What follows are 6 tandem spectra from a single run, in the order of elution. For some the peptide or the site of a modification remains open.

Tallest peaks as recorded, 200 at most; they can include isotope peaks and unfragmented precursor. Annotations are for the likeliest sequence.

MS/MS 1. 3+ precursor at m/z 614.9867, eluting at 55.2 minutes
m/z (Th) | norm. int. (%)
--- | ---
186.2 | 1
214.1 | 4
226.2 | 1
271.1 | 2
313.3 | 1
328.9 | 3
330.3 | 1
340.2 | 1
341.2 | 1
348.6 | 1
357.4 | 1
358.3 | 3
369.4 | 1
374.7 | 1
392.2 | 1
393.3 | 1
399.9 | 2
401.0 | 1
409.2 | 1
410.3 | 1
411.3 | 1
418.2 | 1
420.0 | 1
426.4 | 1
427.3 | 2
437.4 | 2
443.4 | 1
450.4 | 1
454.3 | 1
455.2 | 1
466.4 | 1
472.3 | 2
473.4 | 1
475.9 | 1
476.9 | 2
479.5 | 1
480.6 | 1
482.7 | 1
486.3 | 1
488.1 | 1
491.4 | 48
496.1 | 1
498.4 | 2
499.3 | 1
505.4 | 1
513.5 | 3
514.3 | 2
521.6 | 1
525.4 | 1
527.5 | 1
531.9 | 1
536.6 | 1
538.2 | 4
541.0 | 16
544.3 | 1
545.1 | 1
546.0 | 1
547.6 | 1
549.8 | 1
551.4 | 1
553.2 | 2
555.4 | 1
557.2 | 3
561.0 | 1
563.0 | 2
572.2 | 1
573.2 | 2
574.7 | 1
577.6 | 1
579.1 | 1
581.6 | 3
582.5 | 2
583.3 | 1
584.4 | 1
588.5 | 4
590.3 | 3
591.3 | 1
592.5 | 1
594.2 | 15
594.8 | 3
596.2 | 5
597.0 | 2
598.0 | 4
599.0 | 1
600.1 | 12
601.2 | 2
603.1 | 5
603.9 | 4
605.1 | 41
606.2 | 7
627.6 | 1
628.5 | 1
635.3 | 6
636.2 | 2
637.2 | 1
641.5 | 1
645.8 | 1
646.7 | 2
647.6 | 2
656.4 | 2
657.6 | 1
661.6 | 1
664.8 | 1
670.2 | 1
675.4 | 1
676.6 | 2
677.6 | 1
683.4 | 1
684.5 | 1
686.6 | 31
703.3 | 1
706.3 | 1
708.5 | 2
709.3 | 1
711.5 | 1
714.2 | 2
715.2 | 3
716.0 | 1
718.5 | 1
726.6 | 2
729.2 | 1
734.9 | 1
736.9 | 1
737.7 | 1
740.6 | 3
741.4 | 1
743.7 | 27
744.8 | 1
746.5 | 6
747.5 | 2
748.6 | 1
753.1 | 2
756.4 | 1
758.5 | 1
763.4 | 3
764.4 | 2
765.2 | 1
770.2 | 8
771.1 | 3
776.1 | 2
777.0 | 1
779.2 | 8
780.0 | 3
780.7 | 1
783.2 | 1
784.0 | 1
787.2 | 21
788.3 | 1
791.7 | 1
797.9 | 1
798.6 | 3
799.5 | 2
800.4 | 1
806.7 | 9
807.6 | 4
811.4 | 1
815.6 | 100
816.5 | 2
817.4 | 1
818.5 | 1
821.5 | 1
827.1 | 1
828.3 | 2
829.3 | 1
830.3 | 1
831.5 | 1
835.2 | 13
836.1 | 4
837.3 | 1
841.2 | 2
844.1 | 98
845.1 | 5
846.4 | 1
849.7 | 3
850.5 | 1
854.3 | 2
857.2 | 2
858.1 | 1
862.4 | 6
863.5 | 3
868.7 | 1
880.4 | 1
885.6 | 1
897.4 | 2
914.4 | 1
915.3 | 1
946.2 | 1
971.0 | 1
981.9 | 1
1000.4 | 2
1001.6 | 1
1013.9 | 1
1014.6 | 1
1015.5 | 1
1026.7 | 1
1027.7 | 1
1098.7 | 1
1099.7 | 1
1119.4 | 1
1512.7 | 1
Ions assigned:
* 328.9 = y5++
* 491.4 = y8++ +PVE
* 541.0 = y9++ +V
* 605.1 = y10++ +Q
* 686.6 = y11++ +Y
* 743.7 = y12++ +N
* 787.2 = y13++ +S
* 815.6 = y14++ +G
* 844.1 = y15++ +G
* 214.1 = b2+ +[Carbamidomethyl]-VG
* 271.1 = b3+ +G
* 358.3 = b4+ +S
* 472.3 = b5+ +N
* 635.3 = b6+ +Y
* 763.4 = b7+ +Q
* 862.4 = b8+ +V
* 594.2 = b11++ +PVE
* 770.2 = b14++ +VRP
* 806.7 = y14-H2O++ or y14-NH3++
* 835.2 = b15++ or y15-H2O++
* 473.4 = b5+ M+1
* 636.2 = b6+ M+1
* 863.5 = b8+ M+1
Proposed sequence: [Carbamidomethyl]-VGGSNYQVPVEVRPER
Match confidence: 0.70
Next best: other (prob. 0.30)
Neutral mass: 1841.938 Da

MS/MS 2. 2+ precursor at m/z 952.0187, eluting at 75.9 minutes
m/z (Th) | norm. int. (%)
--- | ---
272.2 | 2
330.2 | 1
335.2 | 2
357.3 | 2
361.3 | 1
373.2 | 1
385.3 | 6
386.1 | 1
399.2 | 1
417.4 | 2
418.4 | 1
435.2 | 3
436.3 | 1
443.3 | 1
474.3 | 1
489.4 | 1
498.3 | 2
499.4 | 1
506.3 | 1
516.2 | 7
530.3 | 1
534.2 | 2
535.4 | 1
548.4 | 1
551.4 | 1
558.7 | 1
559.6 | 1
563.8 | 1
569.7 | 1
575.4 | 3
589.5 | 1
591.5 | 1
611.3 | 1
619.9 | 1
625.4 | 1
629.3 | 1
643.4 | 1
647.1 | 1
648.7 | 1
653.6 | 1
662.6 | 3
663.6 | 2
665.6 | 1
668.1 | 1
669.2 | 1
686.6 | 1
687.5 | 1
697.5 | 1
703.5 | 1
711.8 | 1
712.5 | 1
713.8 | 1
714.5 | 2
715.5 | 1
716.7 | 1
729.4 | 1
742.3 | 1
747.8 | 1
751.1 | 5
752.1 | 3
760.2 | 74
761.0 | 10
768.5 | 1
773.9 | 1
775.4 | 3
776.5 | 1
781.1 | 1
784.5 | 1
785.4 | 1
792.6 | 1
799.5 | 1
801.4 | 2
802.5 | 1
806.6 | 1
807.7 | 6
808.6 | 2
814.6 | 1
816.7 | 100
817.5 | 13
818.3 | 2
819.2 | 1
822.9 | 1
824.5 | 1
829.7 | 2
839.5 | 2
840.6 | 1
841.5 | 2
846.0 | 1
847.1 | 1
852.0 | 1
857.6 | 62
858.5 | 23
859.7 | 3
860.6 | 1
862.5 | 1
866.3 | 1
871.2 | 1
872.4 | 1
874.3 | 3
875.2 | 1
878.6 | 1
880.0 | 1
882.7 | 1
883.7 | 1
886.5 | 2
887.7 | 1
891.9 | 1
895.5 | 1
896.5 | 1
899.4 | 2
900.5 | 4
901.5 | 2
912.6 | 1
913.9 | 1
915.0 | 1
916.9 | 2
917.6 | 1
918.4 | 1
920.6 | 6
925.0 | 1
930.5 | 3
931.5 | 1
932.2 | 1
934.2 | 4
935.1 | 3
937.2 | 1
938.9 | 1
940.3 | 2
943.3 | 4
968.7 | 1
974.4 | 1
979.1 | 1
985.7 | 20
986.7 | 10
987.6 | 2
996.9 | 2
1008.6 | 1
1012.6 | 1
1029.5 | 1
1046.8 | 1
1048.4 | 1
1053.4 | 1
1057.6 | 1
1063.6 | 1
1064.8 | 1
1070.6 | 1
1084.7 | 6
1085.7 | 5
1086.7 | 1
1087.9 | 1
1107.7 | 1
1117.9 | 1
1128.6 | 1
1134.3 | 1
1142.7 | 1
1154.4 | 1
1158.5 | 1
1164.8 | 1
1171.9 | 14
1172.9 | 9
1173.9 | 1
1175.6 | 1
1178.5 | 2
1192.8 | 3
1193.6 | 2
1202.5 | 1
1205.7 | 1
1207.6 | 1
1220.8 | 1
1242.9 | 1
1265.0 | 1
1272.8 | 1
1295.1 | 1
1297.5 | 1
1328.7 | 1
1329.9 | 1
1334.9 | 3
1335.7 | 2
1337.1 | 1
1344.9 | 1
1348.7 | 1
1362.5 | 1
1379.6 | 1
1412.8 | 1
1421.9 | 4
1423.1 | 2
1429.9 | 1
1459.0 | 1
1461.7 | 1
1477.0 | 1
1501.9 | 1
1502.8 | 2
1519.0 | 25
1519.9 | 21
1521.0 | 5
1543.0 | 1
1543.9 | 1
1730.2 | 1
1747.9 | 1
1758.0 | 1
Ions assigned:
* 575.4 = y5+
* 857.6 = y8+ +PGQ
* 985.7 = y9+ +K
* 1084.7 = y10+ +V
* 1171.9 = y11+ +S
* 1334.9 = y12+ +Y
* 1421.9 = y13+ +S
* 1519.0 = y14+ +P
* 760.2 = y14++
* 816.7 = y15++ +I
* 385.3 = b3+ +[Carbamidomethyl]-VDI
* 839.5 = y8-H2O+
* 751.1 = y14-H2O++
* 714.5 = b6-H2O+
* 801.4 = b7-H2O+
* 900.5 = b8-H2O+
* 386.1 = b3+ M+1
* 715.5 = b6-H2O+ M+1
* 802.5 = b7-H2O+ M+1
* 840.6 = y8-H2O+ M+1
* 858.5 = y8+ M+1
* 901.5 = b8-H2O+ M+1
* 986.7 = y9+ M+1
* 1085.7 = y10+ M+1
* 1172.9 = y11+ M+1
* 1335.7 = y12+ M+1
* 1423.1 = y13+ M+1
* 1519.9 = y14+ M+1
Proposed sequence: [Carbamidomethyl]-VDIPSYSVKPGQTISVR
Match confidence: 0.80
Next best: VD[Carbamidomethyl]IPSYSVKPGQTISVR (prob. 0.05); other (prob. 0.15)
Too few site-determining ions to place the modification firmly.
Species: Staphylococcus aureus | Neutral mass: 1902.023 Da

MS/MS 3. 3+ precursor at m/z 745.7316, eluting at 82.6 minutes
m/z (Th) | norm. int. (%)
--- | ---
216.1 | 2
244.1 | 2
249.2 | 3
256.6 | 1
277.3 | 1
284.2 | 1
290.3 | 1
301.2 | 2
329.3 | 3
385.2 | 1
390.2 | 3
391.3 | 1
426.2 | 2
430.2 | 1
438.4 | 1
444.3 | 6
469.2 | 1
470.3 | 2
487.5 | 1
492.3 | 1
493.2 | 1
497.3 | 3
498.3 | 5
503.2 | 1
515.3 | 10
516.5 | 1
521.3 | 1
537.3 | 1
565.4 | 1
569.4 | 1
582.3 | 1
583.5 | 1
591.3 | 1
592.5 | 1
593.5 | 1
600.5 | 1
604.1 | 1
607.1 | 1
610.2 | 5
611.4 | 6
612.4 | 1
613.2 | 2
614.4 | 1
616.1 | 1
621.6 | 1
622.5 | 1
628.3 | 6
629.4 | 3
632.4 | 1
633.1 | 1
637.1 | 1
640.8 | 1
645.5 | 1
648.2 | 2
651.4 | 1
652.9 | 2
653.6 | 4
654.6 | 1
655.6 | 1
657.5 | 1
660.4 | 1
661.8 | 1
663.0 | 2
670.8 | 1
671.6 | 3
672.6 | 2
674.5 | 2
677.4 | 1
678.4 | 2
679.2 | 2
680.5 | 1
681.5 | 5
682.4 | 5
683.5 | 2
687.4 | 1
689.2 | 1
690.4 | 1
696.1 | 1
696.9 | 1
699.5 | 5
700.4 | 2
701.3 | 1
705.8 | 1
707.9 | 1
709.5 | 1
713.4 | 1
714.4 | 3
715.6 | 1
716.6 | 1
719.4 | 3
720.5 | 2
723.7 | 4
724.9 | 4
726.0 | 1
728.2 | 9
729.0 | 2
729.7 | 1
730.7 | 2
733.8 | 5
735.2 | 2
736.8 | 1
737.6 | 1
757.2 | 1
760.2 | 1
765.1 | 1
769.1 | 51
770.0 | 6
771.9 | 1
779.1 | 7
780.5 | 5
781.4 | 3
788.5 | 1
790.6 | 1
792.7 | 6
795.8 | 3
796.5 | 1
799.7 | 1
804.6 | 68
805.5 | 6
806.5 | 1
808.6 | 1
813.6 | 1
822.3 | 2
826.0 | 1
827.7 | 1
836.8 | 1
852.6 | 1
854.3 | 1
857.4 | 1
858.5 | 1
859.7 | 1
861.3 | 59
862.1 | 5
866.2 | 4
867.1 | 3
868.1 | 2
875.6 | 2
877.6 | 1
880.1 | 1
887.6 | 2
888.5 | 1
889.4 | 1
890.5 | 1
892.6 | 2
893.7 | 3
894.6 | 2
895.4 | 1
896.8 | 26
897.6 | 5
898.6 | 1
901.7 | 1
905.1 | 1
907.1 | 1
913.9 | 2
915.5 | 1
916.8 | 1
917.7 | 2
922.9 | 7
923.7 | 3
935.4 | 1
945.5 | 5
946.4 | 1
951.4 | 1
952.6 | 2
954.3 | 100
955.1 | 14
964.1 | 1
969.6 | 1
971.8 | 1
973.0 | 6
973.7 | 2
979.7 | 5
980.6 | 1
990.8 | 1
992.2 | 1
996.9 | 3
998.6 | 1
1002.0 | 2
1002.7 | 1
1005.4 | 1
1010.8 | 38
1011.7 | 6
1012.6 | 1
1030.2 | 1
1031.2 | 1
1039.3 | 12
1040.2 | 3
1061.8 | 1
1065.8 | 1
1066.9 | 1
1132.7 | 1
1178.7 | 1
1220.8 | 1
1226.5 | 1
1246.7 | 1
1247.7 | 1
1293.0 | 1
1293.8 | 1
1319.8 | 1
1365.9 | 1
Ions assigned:
* 244.1 = y2+ +PK
* 875.6 = y8+
* 769.1 = y15++
* 804.6 = y16++ +A
* 861.3 = y17++ +L
* 896.8 = y18++ +A
* 954.3 = y19++ +D
* 1010.8 = y20++ +I
* 1039.3 = y21++ +G
* 329.3 = b3+ +[Carbamidomethyl]-TGI
* 444.3 = b4+ +D
* 515.3 = b5+ +A
* 699.5 = b7+ +LA
* 426.2 = b4-H2O+
* 497.3 = b5-H2O+
* 700.4 = b7+ M+1
Proposed sequence: [Carbamidomethyl]-TGIDALAPALGSVHGPYKGEPK
Match confidence: 0.35
Next best: other (prob. 0.65)
Neutral mass: 2234.173 Da

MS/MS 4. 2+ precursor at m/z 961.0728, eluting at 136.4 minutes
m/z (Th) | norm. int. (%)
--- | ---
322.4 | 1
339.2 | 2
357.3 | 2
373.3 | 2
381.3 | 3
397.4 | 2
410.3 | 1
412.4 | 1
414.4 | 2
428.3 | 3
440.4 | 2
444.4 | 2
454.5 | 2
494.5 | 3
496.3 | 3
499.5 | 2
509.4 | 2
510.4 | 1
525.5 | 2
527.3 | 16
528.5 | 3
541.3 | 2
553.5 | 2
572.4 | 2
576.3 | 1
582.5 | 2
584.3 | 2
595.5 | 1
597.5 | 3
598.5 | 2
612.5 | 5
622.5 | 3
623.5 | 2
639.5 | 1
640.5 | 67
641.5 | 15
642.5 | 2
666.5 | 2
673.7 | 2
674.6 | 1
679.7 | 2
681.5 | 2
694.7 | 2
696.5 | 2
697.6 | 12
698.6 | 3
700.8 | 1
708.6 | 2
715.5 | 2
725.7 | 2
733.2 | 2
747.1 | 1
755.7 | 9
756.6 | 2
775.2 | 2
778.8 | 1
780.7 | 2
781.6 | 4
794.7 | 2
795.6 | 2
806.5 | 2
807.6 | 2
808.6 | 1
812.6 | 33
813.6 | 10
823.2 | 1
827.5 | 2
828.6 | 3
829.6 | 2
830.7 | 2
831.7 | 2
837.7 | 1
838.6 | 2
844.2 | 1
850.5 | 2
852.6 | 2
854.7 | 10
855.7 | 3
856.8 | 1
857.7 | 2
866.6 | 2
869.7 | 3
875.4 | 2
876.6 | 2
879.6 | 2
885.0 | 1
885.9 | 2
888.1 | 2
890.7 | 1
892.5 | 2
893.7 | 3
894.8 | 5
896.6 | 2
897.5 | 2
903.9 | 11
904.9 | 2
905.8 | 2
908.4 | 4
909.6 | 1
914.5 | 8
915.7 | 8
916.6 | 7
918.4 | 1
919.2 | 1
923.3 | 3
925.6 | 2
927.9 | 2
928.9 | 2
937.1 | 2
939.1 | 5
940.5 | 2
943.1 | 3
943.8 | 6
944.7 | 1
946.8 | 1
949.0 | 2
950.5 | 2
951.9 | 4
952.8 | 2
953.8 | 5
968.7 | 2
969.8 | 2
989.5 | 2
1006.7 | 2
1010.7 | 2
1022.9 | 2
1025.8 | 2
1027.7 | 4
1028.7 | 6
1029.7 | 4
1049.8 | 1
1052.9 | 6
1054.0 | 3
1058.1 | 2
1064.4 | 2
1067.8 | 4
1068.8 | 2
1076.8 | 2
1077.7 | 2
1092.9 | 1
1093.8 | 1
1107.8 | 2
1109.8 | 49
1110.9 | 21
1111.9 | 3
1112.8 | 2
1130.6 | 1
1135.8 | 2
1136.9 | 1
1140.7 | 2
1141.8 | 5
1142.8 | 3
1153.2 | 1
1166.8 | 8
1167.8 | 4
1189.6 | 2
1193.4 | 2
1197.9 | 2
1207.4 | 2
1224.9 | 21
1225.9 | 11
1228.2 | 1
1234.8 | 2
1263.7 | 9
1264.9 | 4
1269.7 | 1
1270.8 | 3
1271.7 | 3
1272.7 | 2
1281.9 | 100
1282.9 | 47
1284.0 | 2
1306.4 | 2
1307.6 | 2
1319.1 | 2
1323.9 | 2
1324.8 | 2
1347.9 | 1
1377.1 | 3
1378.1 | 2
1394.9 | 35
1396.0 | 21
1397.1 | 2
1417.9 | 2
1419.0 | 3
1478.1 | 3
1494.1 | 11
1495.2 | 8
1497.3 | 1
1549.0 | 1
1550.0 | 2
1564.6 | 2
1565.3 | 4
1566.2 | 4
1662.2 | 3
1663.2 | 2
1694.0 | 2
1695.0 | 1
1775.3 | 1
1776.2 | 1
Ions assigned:
* 755.7 = y7+
* 854.7 = y8+ +V
* 953.8 = y9+ +V
* 1052.9 = y10+ +V
* 1109.8 = y11+ +G
* 1224.9 = y12+ +N[Deamidated]
* 1281.9 = y13+ +G
* 1394.9 = y14+ +I
* 1494.1 = y15+ +V
* 903.9 = y18++ +KLA
* 697.6 = b7+
* 812.6 = b8+ +N[Deamidated]
* 869.7 = b9+ +G
* 968.7 = b10+ +V
* 1067.8 = b11+ +V
* 1166.8 = b12+ +V
* 1662.2 = b17+
* 1377.1 = y14-H2O+
* 509.4 = b5-H2O+
* 679.7 = b7-H2O+
* 1263.7 = b13-H2O+
* 612.5 = a6+
* 527.3 = b5+ or y10++
* 640.5 = b6+ or y6+
* 698.6 = b7+ M+1
* 756.6 = y7+ M+1
* 813.6 = b8+ M+1
* 855.7 = y8+ M+1
* 969.8 = b10+ M+1
* 1054.0 = y10+ M+1
* 1068.8 = b11+ M+1
* 1110.9 = y11+ M+1
* 1167.8 = b12+ M+1
* 1225.9 = y12+ M+1
* 1282.9 = y13+ M+1
* 1378.1 = y14-H2O+ M+1
* 1396.0 = y14+ M+1
* 1495.2 = y15+ M+1
* 1663.2 = b17+ M+1
Proposed sequence: DKLAVIGN[Deamidated]GVVVDPVALLK
Match confidence: 0.85
Next best: other (prob. 0.15)
Chemical formula: C88H153N21O26 | Mass error: +0.8 ppm | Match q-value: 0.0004 | Species: Staphylococcus aureus | Neutral mass: 1920.131 Da

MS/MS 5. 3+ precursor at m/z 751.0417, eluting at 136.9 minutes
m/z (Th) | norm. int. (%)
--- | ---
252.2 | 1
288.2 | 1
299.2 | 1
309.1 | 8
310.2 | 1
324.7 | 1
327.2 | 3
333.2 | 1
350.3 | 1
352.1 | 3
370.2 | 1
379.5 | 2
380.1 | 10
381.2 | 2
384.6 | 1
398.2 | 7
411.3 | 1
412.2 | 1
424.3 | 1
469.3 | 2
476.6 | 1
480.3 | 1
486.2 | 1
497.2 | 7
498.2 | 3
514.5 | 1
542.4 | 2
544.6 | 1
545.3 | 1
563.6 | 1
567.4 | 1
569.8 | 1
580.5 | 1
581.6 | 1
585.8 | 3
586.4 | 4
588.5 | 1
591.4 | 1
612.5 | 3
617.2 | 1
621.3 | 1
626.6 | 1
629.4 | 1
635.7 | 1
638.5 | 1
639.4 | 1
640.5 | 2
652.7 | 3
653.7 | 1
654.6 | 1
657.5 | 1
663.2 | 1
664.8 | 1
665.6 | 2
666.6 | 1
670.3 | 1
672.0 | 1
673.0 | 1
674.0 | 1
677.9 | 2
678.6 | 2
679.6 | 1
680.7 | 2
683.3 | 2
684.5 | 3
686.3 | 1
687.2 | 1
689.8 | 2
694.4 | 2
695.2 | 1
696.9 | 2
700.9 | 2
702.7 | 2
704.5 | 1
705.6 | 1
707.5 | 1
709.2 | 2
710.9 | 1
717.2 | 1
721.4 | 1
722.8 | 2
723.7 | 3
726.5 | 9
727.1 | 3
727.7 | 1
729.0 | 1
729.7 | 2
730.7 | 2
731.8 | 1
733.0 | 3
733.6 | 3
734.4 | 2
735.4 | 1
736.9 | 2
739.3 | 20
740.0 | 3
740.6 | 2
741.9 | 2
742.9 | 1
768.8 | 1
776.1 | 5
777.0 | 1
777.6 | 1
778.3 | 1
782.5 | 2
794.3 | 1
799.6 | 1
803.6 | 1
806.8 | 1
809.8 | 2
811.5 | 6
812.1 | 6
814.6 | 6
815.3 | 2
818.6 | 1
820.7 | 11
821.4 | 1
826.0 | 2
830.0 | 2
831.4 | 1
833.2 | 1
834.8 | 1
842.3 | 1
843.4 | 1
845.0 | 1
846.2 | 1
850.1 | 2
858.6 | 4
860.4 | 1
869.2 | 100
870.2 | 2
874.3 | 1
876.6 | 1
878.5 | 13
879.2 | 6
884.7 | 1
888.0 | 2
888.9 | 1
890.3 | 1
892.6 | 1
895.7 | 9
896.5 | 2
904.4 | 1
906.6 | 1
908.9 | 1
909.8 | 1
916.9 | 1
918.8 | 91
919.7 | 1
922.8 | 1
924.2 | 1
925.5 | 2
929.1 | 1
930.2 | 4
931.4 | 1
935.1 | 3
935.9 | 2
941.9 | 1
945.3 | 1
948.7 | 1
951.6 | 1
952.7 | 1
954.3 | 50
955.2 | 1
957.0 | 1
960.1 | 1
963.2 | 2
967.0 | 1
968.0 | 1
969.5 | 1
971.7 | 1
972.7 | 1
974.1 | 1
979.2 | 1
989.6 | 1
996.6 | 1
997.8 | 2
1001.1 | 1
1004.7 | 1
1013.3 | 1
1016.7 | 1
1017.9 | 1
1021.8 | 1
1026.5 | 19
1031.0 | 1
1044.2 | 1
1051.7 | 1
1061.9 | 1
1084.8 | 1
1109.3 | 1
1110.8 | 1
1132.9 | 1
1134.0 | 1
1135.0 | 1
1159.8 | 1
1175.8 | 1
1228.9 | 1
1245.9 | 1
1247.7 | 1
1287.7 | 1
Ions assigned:
* 726.5 = y13++
* 776.1 = y14++ +V
* 811.5 = y15++ +A
* 869.2 = y16++ +D
* 918.8 = y17++ +V
* 954.3 = y18++ +A
* 997.8 = y19++ +S
* 1026.5 = y20++ +G
* 895.7 = b18++
* 327.2 = b4-H2O+
* 398.2 = b5-H2O+
* 497.2 = b6-H2O+
* 498.2 = b6-H2O+ M+1
Proposed sequence: EAGSAVDAVFESIQN[Deamidated]SLAKGEK
Match confidence: 0.45
Next best: EAGSAVDAVFESIQ[Deamidated]NSLAKGEK (prob. 0.40); other (prob. 0.15)
Too few site-determining ions to place the modification firmly.
Species: Staphylococcus aureus | Neutral mass: 2250.103 Da

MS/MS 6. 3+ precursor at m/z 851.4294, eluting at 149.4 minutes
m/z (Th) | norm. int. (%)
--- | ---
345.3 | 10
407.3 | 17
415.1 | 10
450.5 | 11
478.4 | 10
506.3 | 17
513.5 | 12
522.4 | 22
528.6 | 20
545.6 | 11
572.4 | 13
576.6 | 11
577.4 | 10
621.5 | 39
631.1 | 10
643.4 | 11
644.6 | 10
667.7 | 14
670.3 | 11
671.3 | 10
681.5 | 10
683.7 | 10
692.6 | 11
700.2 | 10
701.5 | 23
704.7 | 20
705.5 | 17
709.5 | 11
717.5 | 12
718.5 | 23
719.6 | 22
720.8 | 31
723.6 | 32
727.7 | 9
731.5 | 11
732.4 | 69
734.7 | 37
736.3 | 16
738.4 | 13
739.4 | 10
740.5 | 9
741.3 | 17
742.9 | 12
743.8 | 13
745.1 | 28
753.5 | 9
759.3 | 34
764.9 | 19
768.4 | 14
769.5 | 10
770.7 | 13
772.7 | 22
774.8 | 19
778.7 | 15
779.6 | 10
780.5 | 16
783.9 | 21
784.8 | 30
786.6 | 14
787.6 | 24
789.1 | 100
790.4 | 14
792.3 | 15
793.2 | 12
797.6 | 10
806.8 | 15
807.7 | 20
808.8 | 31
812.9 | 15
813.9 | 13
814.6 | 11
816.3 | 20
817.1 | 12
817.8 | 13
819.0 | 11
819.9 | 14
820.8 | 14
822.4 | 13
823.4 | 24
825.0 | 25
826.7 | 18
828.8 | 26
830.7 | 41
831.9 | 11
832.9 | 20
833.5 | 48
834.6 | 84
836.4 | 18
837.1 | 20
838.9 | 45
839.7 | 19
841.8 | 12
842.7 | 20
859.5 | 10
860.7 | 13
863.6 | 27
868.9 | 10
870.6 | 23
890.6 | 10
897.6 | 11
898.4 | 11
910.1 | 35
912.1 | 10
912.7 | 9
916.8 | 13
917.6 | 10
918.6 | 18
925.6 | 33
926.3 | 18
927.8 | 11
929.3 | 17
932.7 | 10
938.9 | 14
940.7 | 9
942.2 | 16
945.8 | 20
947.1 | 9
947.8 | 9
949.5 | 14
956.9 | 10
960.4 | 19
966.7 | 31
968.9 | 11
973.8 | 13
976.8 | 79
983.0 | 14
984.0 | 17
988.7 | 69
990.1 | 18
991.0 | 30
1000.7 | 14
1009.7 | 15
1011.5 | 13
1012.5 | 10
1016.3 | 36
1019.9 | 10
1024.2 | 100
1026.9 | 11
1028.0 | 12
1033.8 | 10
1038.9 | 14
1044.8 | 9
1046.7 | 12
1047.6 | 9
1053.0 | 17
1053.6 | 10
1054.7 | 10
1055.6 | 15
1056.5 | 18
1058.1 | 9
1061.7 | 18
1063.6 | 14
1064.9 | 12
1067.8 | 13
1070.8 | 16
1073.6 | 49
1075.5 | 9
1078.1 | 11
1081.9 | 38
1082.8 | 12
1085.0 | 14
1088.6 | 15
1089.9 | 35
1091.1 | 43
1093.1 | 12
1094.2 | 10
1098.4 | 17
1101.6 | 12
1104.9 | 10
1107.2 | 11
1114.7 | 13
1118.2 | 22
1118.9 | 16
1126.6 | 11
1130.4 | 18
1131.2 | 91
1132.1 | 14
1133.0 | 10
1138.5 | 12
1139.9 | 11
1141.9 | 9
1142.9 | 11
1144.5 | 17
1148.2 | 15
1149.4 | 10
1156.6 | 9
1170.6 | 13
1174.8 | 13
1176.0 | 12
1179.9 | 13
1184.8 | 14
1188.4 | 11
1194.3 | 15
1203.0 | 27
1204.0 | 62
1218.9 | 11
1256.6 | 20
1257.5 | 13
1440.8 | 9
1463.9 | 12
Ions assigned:
* 522.4 = y4+
* 621.5 = y5+ +V
* 734.7 = y6+ +I
* 863.6 = y7+ +E
* 976.8 = y8+ +I
* 1089.9 = y9+ +L
* 1218.9 = y10+ +E
* 960.4 = y16++
* 988.7 = y17++ +G
* 1024.2 = y18++ +A
* 1131.2 = y20++ +DV
* 1174.8 = y21++ +S
* 949.5 = b9+
* 1463.9 = b13+
* 732.4 = b13++
* 789.1 = b14++ +L
* 910.1 = b16++ +IE
* 966.7 = b17++ +I
* 1016.3 = b18++ +V
* 1204.0 = b21++ +DFL
* 723.6 = b13-H2O++
* 407.3 = b3+ or y3+
* 1073.6 = b19++ or y19++
Proposed sequence: [Carbamidomethyl]-FSDVAGADEEKQELIEIVDFLK
Match confidence: 0.35
Next best: FSD[Carbamidomethyl]VAGADEEKQELIEIVDFLK (prob. 0.10); other (prob. 0.55)
Too few site-determining ions to place the modification firmly.
Neutral mass: 2551.266 Da

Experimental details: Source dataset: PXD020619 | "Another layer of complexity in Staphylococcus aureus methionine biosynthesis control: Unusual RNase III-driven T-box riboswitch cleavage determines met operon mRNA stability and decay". The sample analysed here came from Staphylococcus aureus subsp. aureus str. Newman. Sample conditions: strain: Newman; material: cells; medium: chemically defined medium without methionine; treatment: methionine addition after methionine deprivation; dose: 10 mM methionine; time: 60 min after methionine addition; method: Orbitrap Elite, label-free. Digest: trypsin. Fragmentation was done with CID. The fragment scans are low resolution (about ±0.5 m/z).